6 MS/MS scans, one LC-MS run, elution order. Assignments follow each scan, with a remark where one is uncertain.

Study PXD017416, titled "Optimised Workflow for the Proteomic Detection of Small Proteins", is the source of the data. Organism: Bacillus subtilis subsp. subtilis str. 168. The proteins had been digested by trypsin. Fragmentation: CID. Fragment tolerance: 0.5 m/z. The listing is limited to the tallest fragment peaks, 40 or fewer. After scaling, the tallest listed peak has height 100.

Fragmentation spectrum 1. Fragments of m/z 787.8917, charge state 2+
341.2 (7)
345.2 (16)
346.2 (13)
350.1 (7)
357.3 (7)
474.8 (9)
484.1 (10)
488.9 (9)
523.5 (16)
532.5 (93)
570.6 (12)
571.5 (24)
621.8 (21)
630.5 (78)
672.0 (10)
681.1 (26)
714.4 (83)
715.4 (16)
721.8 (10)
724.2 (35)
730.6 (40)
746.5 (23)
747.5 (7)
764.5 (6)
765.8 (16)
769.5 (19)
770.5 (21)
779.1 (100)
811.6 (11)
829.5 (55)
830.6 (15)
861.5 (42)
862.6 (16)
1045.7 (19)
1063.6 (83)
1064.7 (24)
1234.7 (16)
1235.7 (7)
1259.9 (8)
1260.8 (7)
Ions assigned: 341.2 y3, 714.4 y6, 829.5 y7, 484.1 y8^2, 1063.6 y9, 532.5 y9^2, 1259.9 y11, 630.5 y11^2, 681.1 y12^2, 730.6 y13^2, 746.5 b7, 861.5 b8, 1234.7 b11, 672.0 y12-H2O^2, 779.1 precursor-H2O^2, 715.4 y6 13C, 747.5 b7 13C, 830.6 y7 13C, 862.6 b8 13C, 1064.7 y9 13C, 1235.7 b11 13C, 1260.8 y11 13C
Candidates, best first: {"DVTPVPHN[+0.9840]GC[+57.0215]RPPK": "probable"}
Calculated mass: 1573.7671 Da
Precursor neutral mass: 1573.769 Da

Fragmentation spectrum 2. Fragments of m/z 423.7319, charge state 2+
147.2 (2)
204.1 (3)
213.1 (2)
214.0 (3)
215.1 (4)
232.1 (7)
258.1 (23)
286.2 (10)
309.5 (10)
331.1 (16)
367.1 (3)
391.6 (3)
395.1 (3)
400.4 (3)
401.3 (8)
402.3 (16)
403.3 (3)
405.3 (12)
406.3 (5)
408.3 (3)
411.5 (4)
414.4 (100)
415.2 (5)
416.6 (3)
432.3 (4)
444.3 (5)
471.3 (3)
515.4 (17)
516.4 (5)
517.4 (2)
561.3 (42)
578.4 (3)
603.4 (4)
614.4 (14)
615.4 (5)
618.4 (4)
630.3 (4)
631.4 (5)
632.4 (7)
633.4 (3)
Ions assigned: 147.2 y1, 331.1 y3, 432.3 y4, 561.3 y5, 286.2 b2, 258.1 a2, 414.4 precursor-H2O^2
Candidates, best first: {"[+57.0215]-DIETALK": "outside chance"}
Precursor neutral mass: 845.449 Da

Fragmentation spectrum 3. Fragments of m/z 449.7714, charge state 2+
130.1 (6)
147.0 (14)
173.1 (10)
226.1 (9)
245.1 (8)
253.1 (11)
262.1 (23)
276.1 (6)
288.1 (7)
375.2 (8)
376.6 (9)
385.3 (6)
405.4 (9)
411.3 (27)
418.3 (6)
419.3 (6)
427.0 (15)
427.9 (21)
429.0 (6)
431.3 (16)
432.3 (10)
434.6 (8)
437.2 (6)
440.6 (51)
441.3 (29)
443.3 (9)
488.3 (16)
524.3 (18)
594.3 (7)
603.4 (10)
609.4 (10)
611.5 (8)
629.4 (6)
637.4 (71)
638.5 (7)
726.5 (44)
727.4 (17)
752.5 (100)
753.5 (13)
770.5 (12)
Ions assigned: 147.0 y1, 262.1 y2, 375.2 y3, 488.3 y4, 603.4 y5, 411.3 b3, 524.3 b4, 637.4 b5, 752.5 b6, 130.1 y1-NH3, 245.1 y2-NH3, 440.6 precursor-H2O^2, 638.5 b5 13C, 753.5 b6 13C
Candidates, best first: {"[+26.0157]-IRDIIDK": "favoured"}
Precursor neutral mass: 897.528 Da

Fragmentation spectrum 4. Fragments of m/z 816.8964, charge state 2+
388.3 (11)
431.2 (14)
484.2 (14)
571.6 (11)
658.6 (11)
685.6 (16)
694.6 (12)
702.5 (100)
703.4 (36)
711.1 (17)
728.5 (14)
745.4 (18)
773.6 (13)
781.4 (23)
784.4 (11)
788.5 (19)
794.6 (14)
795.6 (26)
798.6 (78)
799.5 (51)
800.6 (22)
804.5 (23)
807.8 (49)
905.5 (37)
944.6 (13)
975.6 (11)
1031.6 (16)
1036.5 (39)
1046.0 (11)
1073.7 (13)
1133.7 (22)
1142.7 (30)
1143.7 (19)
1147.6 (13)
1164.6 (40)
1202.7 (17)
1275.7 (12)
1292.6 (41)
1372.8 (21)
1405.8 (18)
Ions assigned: 431.2 y4, 804.5 y7, 905.5 y8, 1036.5 y9, 1164.6 y10, 1292.6 y11, 1405.8 y12, 728.5 b6, 944.6 b8, 1073.7 b9, 1202.7 b10, 1372.8 b12, 1147.6 y10-NH3, 1275.7 y11-NH3, 694.6 y12-H2O^2, 807.8 precursor-H2O^2
Candidates, best first: {"[+57.0215]-GLIQQMTDEEGLNK": "uncertain"}
Precursor neutral mass: 1631.778 Da

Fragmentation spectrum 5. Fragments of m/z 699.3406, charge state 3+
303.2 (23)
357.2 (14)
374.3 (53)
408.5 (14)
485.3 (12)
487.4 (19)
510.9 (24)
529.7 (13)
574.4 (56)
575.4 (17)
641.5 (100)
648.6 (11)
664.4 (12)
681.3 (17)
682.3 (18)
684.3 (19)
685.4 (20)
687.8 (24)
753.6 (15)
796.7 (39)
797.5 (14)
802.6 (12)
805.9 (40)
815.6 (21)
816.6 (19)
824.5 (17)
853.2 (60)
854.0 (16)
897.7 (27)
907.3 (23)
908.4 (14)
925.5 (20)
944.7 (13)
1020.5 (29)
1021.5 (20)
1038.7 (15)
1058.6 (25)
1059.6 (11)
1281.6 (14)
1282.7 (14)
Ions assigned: 374.3 y3, 487.4 y4, 574.4 y5, 815.6 y7, 408.5 y7^2, 944.7 y8, 1058.6 y9, 529.7 y9^2, 664.4 b5, 824.5 b6, 925.5 b7, 1038.7 b8, 1281.6 b10, 641.5 b10^2, 897.7 b15^2, 357.2 y3-NH3, 685.4 y6-NH3, 1020.5 b8-H2O, 510.9 b8-H2O^2, 796.7 b13-H2O^2, 853.2 b14-H2O^2, 303.2 y2 or b2-H2O, 575.4 y5 13C, 1021.5 b8-H2O 13C, 1059.6 y9 13C, 1282.7 b10 13C
Candidates, best first: {"[+26.0157]-FFDDLC[+57.0215]TINEIQSLAQR": "favoured"}
Precursor neutral mass: 2095.000 Da

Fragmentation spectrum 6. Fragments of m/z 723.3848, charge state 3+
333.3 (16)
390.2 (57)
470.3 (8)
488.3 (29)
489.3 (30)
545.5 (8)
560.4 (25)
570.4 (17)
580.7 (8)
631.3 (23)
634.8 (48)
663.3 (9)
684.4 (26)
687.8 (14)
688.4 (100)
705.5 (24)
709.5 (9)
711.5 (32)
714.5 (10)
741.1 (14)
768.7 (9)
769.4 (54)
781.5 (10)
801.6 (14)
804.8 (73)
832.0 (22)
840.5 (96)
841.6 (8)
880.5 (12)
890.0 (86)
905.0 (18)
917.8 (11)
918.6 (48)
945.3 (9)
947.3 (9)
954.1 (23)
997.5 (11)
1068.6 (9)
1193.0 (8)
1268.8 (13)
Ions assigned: 333.3 y3, 390.2 y4, 489.3 y5, 560.4 y6, 631.3 y7, 688.4 y8, 801.6 y9, 905.0 y18^2, 488.3 b4, 1068.6 b9, 570.4 b10^2, 1268.8 b11, 634.8 b11^2, 684.4 b12^2, 741.1 b13^2, 769.4 b14^2, 804.8 b15^2, 840.5 b16^2, 890.0 b17^2, 918.6 b18^2, 954.1 b19^2, 470.3 b4-H2O, 945.3 b19-H2O^2
Candidates, best first: {"[+26.0157]-EGFQPLQELAEVLGAAVGASR": "favoured"}
Precursor neutral mass: 2167.133 Da